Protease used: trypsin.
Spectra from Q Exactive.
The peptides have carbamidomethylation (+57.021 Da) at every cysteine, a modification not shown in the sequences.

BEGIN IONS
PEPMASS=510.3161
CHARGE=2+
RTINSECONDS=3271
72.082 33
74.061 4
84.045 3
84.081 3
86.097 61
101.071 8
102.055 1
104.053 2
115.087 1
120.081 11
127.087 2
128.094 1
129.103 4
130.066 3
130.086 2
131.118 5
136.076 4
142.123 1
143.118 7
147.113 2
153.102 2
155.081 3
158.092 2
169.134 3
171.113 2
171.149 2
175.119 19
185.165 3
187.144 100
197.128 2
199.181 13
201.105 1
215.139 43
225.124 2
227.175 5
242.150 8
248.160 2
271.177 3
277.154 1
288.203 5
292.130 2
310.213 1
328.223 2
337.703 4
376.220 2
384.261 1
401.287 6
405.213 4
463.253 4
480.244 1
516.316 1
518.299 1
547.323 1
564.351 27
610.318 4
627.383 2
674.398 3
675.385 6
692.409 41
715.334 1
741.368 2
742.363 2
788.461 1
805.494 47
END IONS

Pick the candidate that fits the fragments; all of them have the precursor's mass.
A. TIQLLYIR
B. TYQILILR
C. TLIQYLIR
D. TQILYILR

Answer: C
b and y ions matched: 5 for A, 3 for B, 8 for C and 4 for D.

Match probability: 0.99
Peak labels:
74.061 a1
84.045 immonium Q-NH3
86.097 immonium L/I
101.071 immonium Q
136.076 immonium Y
158.092 y1-NH3
175.119 y1
187.144 a2
197.128 b2-H2O
199.181 internal LI-CO
215.139 b2
227.175 internal LI
242.150 internal IQ
271.177 y2-NH3
277.154 internal YL
288.203 y2
292.130 internal QY
310.213 b3-H2O
328.223 b3
384.261 y3-NH3
401.287 y3
405.213 internal IQY
518.299 internal LIQY
547.323 y4-NH3
564.351 y4
675.385 y5-NH3
692.409 y5
788.461 y6-NH3
805.494 y6